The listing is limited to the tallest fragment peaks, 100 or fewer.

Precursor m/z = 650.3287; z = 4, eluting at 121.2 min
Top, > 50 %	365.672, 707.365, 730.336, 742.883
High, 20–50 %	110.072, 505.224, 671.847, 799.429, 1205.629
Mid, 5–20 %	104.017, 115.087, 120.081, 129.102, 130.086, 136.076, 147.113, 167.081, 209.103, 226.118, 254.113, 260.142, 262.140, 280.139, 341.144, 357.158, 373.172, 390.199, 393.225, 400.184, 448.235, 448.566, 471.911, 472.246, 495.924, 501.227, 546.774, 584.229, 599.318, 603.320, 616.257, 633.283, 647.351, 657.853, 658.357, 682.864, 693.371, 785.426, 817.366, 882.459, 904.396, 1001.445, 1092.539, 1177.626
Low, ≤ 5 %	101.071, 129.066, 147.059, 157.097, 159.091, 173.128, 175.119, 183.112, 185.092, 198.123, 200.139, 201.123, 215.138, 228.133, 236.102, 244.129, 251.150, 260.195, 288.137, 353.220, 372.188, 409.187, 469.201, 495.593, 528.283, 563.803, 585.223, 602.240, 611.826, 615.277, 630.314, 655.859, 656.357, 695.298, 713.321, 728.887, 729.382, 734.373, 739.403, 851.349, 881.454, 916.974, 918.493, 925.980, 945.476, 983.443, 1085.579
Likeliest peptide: C(+71.04)LWRPAFFLHAALPSSPQDQDK (0.70); something else (0.30)
Peak identities:
imm. Q	101.071
imm. H	110.072
imm. F	120.081
y1-H2O	129.102
y1-NH3	130.086
a1	147.059
y1	147.113
internal-PS-CO	157.097
imm. W	159.091
internal-PS-H2O	167.081
internal-PS	185.092
internal-PQ-CO	198.123
internal-HA	209.103
internal-PQ	226.118
y2-H2O	244.129
internal-LH	251.150
a2	260.142
y2	262.140
internal-HAA	280.139
b2	288.137
internal-PQD	341.144
internal-AALP	353.220
y6-NH3++	357.158
y6++	365.672
y3-H2O	372.188
y3-NH3	373.172
y3	390.199
internal-LHAA	393.225
y7-H2O++	400.184
y7++	409.187
b10+++	448.235
b10+++ M+1	448.566
internal-PQDQ	469.201
b11+++	471.911
b11+++ M+1	472.246
b12+++	495.593
b12+++ M+1	495.924
y9++	501.227
y4	505.224
b8++	546.774
internal-PQDQD	584.229
b9++	603.320
y5-H2O	615.277
y5-NH3	616.257
b4	630.314
y5	633.283
b10++	671.847
b11++	707.365
y6	730.336
b12-NH3++	734.373
b12++	742.883
b13++	799.429
y7	817.366
b15-H2O++	882.459
y8	904.396
b16-H2O++	925.980
b7	945.476
y9-H2O	983.443
y9	1001.445
b8	1092.539
a9	1177.626
b9	1205.629

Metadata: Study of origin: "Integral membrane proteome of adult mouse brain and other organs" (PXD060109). Origin (species): Mus musculus. Sample details: genotype: wild type; material: intestine; extract: integral membrane fraction (carbonate-extracted); time: adult. Digestion: trypsin.